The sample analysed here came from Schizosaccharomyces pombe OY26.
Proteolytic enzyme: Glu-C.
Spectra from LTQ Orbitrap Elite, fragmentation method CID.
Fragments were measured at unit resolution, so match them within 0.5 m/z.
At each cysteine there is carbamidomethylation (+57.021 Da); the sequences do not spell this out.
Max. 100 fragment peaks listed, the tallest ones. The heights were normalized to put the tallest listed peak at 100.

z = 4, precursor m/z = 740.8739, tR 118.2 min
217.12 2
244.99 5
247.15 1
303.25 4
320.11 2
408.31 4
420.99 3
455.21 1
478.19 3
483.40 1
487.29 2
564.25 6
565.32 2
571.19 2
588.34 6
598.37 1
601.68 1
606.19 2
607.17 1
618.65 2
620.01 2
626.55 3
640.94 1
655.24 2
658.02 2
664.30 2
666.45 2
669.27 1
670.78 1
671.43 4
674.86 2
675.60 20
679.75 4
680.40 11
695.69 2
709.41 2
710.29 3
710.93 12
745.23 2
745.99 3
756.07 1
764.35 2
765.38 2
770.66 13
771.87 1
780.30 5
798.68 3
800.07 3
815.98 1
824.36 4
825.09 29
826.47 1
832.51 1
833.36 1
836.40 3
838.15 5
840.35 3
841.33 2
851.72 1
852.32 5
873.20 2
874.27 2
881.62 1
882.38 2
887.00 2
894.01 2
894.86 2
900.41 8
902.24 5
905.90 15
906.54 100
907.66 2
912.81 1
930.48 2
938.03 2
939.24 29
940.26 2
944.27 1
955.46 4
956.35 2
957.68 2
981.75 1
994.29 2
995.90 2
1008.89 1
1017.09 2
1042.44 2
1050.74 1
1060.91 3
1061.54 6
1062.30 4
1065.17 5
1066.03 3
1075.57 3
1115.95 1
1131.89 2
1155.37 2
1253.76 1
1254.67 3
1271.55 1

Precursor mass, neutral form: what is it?
2959.466 Da, from (m/z − 1.00728) × 4.

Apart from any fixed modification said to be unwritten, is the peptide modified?
Modifications to report: none.

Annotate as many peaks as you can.
y23(3+) or b23(3+) at 906.54; y4 at 564.25; y18(2+) at 1065.17; y3 at 408.31; y7 at 955.46; b19(2+) at 1060.91; y6 at 840.35; y7(2+) at 478.19; y14(2+) at 873.20; y8 at 1042.44; y7 13C at 956.35; y6 13C at 841.33; y4 13C at 565.32

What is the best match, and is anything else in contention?
MIPIIYTPTEGDAIKQFSDIYRYPE, high, 99%

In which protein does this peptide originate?
NAD-dependent malic enzyme (mae2, P40375), residues 98 to 122.

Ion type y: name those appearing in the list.
y3, y4, y6, y7, y8, y14 and y18.

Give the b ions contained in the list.
b19.